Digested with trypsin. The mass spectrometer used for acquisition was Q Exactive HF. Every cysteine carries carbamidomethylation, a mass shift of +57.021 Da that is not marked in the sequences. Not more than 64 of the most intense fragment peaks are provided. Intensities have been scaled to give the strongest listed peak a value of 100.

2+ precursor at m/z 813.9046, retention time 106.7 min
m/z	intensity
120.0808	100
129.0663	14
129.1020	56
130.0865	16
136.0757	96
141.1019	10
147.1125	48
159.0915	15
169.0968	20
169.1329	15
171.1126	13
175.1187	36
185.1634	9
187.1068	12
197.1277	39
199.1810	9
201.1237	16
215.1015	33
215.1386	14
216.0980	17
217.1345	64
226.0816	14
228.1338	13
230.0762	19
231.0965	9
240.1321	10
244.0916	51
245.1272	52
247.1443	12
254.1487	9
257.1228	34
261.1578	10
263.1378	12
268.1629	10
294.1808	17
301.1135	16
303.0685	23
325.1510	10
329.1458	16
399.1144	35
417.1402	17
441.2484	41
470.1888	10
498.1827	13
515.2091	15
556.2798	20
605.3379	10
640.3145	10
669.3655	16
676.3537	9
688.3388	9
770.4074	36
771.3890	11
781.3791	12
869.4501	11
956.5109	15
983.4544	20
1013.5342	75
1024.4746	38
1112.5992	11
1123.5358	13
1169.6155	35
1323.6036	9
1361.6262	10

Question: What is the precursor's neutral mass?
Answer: A neutral mass of 1625.795 Da follows from (m/z − 1.00728) × 2.

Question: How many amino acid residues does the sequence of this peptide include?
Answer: The peptide is 15 residues long.

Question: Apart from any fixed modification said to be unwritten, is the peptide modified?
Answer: No, nothing to report.

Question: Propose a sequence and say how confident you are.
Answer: VDNEGVGSVTLDFFK 99%

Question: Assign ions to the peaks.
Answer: 147.1125 -> y1, 294.1808 -> y2, 441.2484 -> y3, 556.2798 -> y4, 669.3655 -> y5, 770.4074 -> y6, 956.5109 -> y8, 1013.5342 -> y9, 1112.5992 -> y10, 1169.6155 -> y11, 215.1015 -> b2, 329.1458 -> b3, 515.2091 -> b5, 129.1020 -> y1-H2O, 130.0865 -> y1-NH3, 498.1827 -> b5-NH3, 187.1068 -> a2, 301.1135 -> internal NEG, 120.0808 -> immonium F

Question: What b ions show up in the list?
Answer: b2, b3 and b5.

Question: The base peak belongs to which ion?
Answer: The peak at m/z 120.0808 is assigned to immonium F, which represents the immonium ion of phenylalanine.